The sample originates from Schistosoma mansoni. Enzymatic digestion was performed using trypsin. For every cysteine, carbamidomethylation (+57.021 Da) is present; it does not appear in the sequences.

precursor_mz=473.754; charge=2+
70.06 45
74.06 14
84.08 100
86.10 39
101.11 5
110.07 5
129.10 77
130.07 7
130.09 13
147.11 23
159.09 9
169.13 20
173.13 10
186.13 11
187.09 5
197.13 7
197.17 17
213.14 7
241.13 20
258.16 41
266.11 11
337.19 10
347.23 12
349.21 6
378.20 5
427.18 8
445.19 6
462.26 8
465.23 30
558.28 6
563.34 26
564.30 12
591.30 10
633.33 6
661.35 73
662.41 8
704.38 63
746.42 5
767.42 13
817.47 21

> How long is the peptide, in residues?
Residue count: 9.

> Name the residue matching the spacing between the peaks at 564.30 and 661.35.
That is a gap of 97.05, so it matches proline (P) (residue mass 97.05).

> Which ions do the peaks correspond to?
147.11 = y(1)+ +K | 378.20 = y(4)+ +SGS | 465.23 = y(5)+ +S | 564.30 = y(6)+ +V | 661.35 = y(7)+ +P | 129.10 = y(1)-H2O+ | 130.09 = y(1)-NH3+ | 258.16 = a(2)+ | 70.06 = P immonium | 84.08 = K-NH3 immonium | 101.11 = K immonium | 159.09 = W immonium

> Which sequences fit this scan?
  WVPVSSGSK (very strong, 99%)
Looks chimeric with: KILEDSLK, 2+, precursor 473.28. Ions: 347.23 = y(3)+ | 462.26 = y(4)+ | 591.30 = y(5)+ | 704.38 = y(6)+ | 817.47 = y(7)+